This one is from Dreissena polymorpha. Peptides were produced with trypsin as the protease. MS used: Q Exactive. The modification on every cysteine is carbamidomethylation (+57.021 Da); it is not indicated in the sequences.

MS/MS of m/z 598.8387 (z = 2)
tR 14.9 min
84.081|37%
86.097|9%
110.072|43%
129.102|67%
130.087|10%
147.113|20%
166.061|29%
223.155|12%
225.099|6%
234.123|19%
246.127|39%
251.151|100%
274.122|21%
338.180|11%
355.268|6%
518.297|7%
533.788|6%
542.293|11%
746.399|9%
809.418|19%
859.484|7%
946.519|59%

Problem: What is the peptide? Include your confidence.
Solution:
- LHSIVEDQKK, 0.90

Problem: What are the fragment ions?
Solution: immonium K-NH3 84.081 | immonium L/I 86.097 | immonium H 110.072 | y1-H2O 129.102 | y1-NH3 130.087 | y1 147.113 | a2 223.155 | int HS 225.099 | b2 251.151 | b3 338.180 | y4 518.297 | y9-NH3++ 533.788 | y9++ 542.293 | y6 746.399 | y7 859.484 | y8 946.519

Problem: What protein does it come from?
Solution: Uncharacterized protein (DPMN_134783, A0A9D4JF71), residues 142 to 151.